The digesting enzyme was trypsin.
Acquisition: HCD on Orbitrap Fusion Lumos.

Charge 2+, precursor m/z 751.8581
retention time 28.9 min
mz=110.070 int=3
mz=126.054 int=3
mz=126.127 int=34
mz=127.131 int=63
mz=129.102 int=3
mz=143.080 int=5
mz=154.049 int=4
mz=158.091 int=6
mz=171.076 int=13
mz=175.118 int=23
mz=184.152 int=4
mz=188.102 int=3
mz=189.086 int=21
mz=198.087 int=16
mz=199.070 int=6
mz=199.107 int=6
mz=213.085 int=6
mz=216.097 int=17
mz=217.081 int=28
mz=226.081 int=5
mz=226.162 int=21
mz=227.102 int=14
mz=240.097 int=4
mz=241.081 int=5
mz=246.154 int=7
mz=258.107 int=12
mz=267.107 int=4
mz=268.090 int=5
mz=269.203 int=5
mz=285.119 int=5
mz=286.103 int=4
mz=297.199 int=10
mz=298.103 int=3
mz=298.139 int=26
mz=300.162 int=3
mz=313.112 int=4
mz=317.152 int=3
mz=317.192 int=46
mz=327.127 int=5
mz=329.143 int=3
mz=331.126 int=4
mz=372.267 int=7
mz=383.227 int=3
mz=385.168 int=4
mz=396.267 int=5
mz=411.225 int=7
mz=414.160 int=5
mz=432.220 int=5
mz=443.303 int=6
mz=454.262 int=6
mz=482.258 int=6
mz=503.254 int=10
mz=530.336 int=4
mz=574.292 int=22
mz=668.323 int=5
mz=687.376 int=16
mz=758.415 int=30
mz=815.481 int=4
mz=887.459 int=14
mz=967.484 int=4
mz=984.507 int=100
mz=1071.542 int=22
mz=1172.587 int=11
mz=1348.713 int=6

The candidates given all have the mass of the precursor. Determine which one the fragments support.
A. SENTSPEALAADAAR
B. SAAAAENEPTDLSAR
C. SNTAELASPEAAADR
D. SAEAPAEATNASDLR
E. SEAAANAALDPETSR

A, sequence SENTSPEALAADAAR.

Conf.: 99%
Peak annotations:
143.080 → AA internal
158.091 → y1-NH3
175.118 → y1
188.102 → NT-CO internal
189.086 → a2
198.087 → NT-H2O internal
199.070 → b2-H2O
199.107 → PE-CO internal
216.097 → NT internal
217.081 → b2
227.102 → PE internal
246.154 → y2
258.107 → AAD internal
298.139 → PEA internal
300.162 → y3-NH3
313.112 → b3-H2O
317.192 → y3
329.143 → AADA internal
331.126 → b3
385.168 → SPEA internal
411.225 → PEAL internal
414.160 → b4-H2O
432.220 → y4
482.258 → PEALA internal
503.254 → y5
574.292 → y6
687.376 → y7
758.415 → y8
887.459 → y9
967.484 → y10-NH3
984.507 → y10
1071.542 → y11
1172.587 → y12